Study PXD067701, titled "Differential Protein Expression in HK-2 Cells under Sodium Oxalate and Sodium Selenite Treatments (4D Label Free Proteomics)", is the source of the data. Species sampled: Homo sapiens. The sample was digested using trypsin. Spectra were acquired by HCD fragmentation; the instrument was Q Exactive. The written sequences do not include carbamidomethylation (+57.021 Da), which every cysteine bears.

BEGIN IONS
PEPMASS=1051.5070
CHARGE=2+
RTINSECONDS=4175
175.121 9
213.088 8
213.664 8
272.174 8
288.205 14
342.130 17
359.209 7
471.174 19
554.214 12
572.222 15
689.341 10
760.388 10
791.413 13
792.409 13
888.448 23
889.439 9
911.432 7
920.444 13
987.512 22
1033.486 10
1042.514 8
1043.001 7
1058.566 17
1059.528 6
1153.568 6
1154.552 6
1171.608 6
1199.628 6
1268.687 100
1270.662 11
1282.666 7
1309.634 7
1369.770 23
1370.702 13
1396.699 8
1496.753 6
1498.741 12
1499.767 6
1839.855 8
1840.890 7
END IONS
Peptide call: MMPDEETPLAVQACGLSPR
Confidence in the match: high, 99%
Chemical formula: C87H144N24O30S3; Monoisotopic mass: 2100.9642 Da; Explained intensity: 62%; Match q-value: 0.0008; Precursor neutral mass: 2100.999 Da
Peak identities: 175.121: y1; 213.088: int PD; 272.174: y2; 342.130: b3-H2O; 359.209: y3; 471.174: int PDEE; 572.222: int PDEET; 689.341: y6; 760.388: y7; 888.448: y8; 911.432: y17-H2O^2+; 920.444: y17^2+; 987.512: y9; 1043.001: prec-NH3^2+; 1058.566: y10; 1171.608: y11; 1268.687: y12; 1498.741: y14; 1839.855: y17